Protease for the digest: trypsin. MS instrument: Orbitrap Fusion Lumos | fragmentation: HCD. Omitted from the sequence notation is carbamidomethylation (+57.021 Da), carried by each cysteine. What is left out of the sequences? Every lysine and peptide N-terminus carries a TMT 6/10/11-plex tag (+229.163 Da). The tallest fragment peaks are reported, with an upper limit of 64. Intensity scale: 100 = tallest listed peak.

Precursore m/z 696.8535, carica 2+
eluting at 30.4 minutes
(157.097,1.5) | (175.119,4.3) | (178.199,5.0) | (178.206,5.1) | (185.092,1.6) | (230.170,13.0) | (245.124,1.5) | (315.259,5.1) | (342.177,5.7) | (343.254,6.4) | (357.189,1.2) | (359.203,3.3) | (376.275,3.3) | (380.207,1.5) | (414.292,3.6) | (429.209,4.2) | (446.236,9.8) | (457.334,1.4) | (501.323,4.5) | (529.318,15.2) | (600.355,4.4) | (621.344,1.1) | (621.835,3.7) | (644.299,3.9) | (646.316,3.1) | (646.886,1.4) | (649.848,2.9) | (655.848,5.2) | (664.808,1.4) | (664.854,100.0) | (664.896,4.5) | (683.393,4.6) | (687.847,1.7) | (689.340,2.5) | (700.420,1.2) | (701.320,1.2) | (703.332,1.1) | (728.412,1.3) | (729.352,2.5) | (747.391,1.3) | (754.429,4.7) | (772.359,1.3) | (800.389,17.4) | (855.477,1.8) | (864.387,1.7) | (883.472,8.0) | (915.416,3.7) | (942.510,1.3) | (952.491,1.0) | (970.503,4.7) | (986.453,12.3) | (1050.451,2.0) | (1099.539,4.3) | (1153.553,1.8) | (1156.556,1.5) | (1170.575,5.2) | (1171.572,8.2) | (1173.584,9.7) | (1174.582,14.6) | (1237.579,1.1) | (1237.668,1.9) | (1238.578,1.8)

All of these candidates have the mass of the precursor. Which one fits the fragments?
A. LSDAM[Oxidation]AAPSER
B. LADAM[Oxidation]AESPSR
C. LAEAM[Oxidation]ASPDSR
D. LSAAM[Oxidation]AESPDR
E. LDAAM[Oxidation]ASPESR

Option: B; peptide: LADAM[Oxidation]AESPSR. Matched fragment ions of the b and y series: 3 for A, 11 for B, 4 for C, 4 for D and 8 for E.

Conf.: very high, 99%
Matched peaks:
m/z 664.854: parent-64^2+
m/z 800.389: y8-64
m/z 529.318: b3
m/z 230.170: tag ion
m/z 986.453: y10-64
m/z 446.236: y4
m/z 883.472: b7-64
m/z 343.254: b1
m/z 342.177: y3-17
m/z 315.259: a1
m/z 754.429: b6-64
m/z 970.503: b8-64
m/z 683.393: b5-64
m/z 501.323: a3
m/z 600.355: b4
m/z 175.119: y1
m/z 429.209: y4-17
m/z 915.416: y9-64
m/z 414.292: b2
m/z 359.203: y3
m/z 646.316: y6
m/z 729.352: y7-64
m/z 1050.451: y10
m/z 687.847: parent-18^2+
m/z 864.387: y8
m/z 245.124: y2-17
m/z 747.391: b5